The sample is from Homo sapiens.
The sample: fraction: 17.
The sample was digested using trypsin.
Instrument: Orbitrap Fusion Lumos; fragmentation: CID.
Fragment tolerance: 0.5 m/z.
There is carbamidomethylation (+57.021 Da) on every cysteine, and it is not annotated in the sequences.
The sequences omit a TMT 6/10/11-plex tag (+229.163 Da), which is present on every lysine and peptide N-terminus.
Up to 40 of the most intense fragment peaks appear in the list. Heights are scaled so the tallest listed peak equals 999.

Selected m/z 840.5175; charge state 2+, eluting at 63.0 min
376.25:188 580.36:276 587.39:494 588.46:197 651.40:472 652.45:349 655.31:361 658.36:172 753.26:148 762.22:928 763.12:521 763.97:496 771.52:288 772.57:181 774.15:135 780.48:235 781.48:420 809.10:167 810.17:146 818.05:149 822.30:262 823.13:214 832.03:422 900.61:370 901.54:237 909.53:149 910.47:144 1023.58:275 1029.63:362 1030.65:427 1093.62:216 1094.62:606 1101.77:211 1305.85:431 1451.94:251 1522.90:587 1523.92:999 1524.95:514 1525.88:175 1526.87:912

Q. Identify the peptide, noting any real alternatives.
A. KALEEAGFK 99%

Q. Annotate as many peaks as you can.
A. 587.39 = b1, 651.40 = y4, 900.61 = b4, 1029.63 = b5, 771.52 = b3, 580.36 = y3, 901.54 = b4 iso1, 780.48 = y5, 1093.62 = y8, 588.46 = b1 iso1, 376.25 = y1, 772.57 = b3 iso1, 658.36 = b2, 909.53 = y6

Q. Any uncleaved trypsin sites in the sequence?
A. Yes: after K1 (1 in all).

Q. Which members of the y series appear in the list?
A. y1, y3, y4, y5, y6 and y8.

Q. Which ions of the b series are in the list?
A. b1, b2, b3, b4 and b5.